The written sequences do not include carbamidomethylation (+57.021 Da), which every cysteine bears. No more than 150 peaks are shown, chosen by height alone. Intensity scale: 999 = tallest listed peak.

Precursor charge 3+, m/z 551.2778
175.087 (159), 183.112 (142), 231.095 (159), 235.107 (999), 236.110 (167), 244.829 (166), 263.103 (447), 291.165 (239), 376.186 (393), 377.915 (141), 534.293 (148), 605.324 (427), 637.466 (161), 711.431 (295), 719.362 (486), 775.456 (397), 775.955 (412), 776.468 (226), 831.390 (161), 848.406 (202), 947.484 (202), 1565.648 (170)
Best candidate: DFLVTEVENGGSLGSK
Match confidence: 0.90
Calculated mass: 1650.8101 Da
Intensity explained: 62%
Protein: Pyruvate kinase PKM (PKM, P14618)
Residues: 191-206
Protein's organism: Homo sapiens
Precursor neutral mass: 1650.812 Da
Cleavage: one end was not made by the enzyme
Order not shown by the fragments: D1-F2, V4-E6, G10-L13, G14-K16
Labelled peaks: y3 at 291.165 | y7 at 605.324 | y8 at 719.362 | y9 at 848.406 | y10 at 947.484 | b2 at 263.103 | b3 at 376.186 | y9-NH3 at 831.390 | a2 at 235.107 | internal-TE at 231.095 | a2 iso1 at 236.110

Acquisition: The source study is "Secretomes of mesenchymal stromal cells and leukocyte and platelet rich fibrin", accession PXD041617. Sample species: Homo sapiens. Sample details: material: L-PRF conditioned medium; extract: conditioned medium, 3 kDa ultrafiltration. Digestion: trypsin. The measurements used LTQ Orbitrap Elite as the mass spectrometer and HCD for fragmentation.